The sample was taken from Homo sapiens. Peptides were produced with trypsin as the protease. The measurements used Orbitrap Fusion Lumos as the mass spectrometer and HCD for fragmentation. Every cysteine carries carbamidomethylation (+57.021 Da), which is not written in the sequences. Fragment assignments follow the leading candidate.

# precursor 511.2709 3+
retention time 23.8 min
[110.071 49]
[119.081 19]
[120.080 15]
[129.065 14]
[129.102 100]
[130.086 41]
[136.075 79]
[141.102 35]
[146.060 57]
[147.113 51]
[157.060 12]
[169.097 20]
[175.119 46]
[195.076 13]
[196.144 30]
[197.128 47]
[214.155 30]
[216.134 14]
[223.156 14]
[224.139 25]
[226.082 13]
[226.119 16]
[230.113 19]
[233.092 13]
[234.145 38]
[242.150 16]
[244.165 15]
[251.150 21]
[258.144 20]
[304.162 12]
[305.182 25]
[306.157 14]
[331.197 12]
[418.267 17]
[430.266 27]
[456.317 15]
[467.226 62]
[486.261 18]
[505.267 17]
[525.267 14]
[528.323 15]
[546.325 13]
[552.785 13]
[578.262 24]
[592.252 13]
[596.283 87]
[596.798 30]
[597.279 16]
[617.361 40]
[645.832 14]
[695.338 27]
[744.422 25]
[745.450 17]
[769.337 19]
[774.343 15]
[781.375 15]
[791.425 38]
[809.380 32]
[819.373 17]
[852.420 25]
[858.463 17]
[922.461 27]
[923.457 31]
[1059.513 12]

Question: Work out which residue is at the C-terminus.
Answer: Lysine, K.

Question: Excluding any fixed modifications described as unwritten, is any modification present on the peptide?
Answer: Modifications to report: none.

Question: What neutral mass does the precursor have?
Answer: The calculation (m/z − 1.00728) × 3 returns 1530.791 Da.

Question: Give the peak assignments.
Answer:
y1+ 147.113
y2+ 234.145
y3+ 305.182
y4+ 418.267
y5+ 546.325
y6+ 617.361
y7+ 745.450
y10++ 552.785
y12++ 645.832
b2+ 242.150
y1-H2O+ 129.102
y1-NH3+ 130.086
y2-H2O+ 216.134
y9-H2O++ 486.261
b2-H2O+ 224.139
b5-H2O+ 525.267
b7-H2O+ 769.337
a2+ 214.155
precursor-H2O+++ 505.267

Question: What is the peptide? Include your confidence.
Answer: QLVSDEDKAQLASK
Certainty: secure, 99%